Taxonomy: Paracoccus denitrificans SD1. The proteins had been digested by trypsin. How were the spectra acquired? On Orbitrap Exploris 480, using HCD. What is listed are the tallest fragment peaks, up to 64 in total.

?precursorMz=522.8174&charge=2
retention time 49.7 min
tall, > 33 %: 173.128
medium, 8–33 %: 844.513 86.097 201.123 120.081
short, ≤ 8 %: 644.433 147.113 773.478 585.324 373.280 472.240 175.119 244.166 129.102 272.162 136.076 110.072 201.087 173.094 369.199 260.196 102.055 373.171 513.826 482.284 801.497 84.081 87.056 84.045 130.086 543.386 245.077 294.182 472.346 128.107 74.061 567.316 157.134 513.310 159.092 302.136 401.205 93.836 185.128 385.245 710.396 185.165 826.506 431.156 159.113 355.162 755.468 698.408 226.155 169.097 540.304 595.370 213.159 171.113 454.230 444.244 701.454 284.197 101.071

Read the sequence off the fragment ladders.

A neutral mass of 1043.620 Da follows from the precursor at m/z 522.8174 with charge 2+.

From the C-terminus, the y series, with water plus one proton (19.018) as its origin:
y1 147.113: +128.095 = K
y2 260.196: +113.083 = L/I
y3 373.280: +113.084 = L/I
y4 472.346: +99.066 = V
y5 543.386: +71.040 = A
y6 644.433: +101.047 = T
y7 773.478: +129.045 = E
y8 844.513: +71.035 = A
The last y ion falls 200.11 short of MH+, which corresponds to a gap that could be L/I + S, or T + V

b ions read from the N-terminal end; the starting point is a proton (1.007):
b2 201.123: +200.116 = a gap that could be L/I + S, or T + V
b3 272.162: +71.039 = A
b4 401.205: +129.043 = E

From these steps alone: {200.116}AETAVLLK. Read L as L or I.

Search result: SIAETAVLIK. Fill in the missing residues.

SI accounts for the 200.116 gap (calc. 200.116).
The whole peptide comes to 1043.623 Da, against 1043.620 measured.

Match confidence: very high
Fragment assignments: 74.061 -> imm. T, 84.045 -> imm. E-H2O, 84.081 -> imm. K-NH3, 86.097 -> imm. L/I, 102.055 -> imm. E, 129.102 -> y(1)-H2O, 130.086 -> y(1)-NH3, 147.113 -> y(1), 157.134 -> int IA-CO, 171.113 -> int AV, 173.128 -> a(2), 185.128 -> int IA, 185.165 -> int VL-CO, 201.087 -> int AE, 201.123 -> b(2), 213.159 -> int VL, 244.166 -> a(3), 260.196 -> y(2), 272.162 -> b(3), 284.197 -> int AVL, 302.136 -> int AET, 373.171 -> int AETA, 373.280 -> y(3), 385.245 -> int TAVL, 401.205 -> b(4), 472.346 -> y(4), 543.386 -> y(5), 644.433 -> y(6), 755.468 -> y(7)-H2O, 773.478 -> y(7), 826.506 -> y(8)-H2O, 844.513 -> y(8)
Probably co-isolated: EGFDLLGHR [z=2] - 175.119 -> y(1), 369.199 -> y(3), 482.284 -> y(4), 595.370 -> y(5), 710.396 -> y(6)